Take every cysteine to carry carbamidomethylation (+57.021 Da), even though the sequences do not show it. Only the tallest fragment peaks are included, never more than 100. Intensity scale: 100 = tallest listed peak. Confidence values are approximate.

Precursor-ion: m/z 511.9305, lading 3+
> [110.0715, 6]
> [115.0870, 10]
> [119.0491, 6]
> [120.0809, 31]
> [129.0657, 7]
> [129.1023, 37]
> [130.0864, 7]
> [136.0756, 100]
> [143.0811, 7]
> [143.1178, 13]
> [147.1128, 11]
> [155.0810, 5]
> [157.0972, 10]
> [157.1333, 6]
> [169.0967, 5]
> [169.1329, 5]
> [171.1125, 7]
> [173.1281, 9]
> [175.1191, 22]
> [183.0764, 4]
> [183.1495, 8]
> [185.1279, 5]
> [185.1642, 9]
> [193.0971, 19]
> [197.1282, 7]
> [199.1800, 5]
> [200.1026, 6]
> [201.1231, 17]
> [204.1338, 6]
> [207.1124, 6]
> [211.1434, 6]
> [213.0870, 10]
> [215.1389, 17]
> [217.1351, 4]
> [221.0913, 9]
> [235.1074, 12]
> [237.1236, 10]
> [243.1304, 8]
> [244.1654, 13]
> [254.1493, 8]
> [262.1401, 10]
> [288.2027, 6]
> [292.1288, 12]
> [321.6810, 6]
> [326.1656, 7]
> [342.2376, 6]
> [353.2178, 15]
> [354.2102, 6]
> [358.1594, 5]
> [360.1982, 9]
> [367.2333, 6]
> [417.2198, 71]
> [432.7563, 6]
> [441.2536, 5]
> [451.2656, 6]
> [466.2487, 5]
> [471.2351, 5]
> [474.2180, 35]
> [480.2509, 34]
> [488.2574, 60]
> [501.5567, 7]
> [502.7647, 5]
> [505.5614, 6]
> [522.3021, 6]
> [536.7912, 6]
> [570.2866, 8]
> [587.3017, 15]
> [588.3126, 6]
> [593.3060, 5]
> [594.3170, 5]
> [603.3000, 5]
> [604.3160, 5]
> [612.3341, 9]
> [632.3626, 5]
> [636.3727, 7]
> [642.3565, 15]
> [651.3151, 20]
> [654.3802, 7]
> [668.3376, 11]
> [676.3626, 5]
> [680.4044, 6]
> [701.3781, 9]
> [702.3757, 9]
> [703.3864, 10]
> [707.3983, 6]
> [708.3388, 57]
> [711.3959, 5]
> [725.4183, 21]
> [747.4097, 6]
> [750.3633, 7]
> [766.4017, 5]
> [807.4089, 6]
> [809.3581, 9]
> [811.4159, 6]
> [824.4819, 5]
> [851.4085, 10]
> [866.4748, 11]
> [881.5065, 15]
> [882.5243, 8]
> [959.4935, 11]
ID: AAGAELGITYLPDDK
Probability: 99%
Calculated mass: 1532.7722 Da; Matched intensity: 23%; Cleavages seen: 9 of 14; Neutral mass: 1532.770 Da; Order not fixed by the main ion series: A4-G7, P12-D13
Assignments:
ion	m/z
imm. Y	136.0756
y1-H2O+	129.1023
y4+	474.2180
y5+	587.3017
y1+	147.1128
y2+	262.1401
y7+	851.4085
a2+	115.0870
b7+	570.2866
y1-NH3+	130.0864
y6+	750.3633
b2+	143.0811
b3+	200.1026
b9-H2O+	766.4017

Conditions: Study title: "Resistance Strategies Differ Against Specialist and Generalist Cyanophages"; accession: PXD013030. The sample: organism: Synechococcus; treatment: cyanophage infection. Protein digestion was performed with trypsin. Run on Q Exactive, fragmented with HCD.